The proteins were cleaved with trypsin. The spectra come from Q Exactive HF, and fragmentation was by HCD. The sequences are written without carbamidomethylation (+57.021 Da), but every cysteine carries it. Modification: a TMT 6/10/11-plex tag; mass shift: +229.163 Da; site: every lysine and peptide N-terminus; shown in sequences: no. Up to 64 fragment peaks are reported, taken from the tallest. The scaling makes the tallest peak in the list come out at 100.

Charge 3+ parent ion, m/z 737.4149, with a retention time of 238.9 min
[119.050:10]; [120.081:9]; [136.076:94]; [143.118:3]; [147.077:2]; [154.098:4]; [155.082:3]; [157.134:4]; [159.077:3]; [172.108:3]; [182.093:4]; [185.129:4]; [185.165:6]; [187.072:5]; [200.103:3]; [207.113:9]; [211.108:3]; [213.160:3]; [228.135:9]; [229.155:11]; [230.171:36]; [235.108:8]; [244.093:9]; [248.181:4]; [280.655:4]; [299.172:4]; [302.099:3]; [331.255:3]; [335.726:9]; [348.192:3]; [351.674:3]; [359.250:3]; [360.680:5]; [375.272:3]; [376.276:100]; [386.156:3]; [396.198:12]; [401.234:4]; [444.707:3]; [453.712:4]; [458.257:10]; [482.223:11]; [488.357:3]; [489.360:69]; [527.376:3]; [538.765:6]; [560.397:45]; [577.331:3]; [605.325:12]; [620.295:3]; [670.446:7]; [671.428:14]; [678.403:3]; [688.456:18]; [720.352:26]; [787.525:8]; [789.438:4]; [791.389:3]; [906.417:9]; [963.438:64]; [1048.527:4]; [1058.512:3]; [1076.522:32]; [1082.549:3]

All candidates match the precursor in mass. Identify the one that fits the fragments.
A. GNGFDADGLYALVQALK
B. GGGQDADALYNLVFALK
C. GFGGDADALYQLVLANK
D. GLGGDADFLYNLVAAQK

Result: A, GNGFDADGLYALVQALK.

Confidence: confident
Assignments: F immonium = 120.081; Y immonium = 136.076; int. AL-CO = 157.134; int. DA-CO = 159.077; int. QA-CO = 172.108; int. AL = 185.129; int. LV-CO = 185.165; int. DA = 187.072; int. QA = 200.103; int. YA-CO = 207.113; int. LV = 213.160; int. VQ = 228.135; whole tag = 230.171; int. YA = 235.108; int. ADG = 244.093; int. VQA = 299.172; int. DAD = 302.099; int. LYA = 348.192; y1-NH3 = 359.250; y1 = 376.276; b2 = 401.234; b3 = 458.257; y2 = 489.360; y3 = 560.397; a4 = 577.331; b4 = 605.325; y4-H2O = 670.446; y4-NH3 = 671.428; y4 = 688.456; b5 = 720.352; y5 = 787.525; b6 = 791.389; b7 = 906.417; b8 = 963.438; a9 = 1048.527; b9-H2O = 1058.512; b9 = 1076.522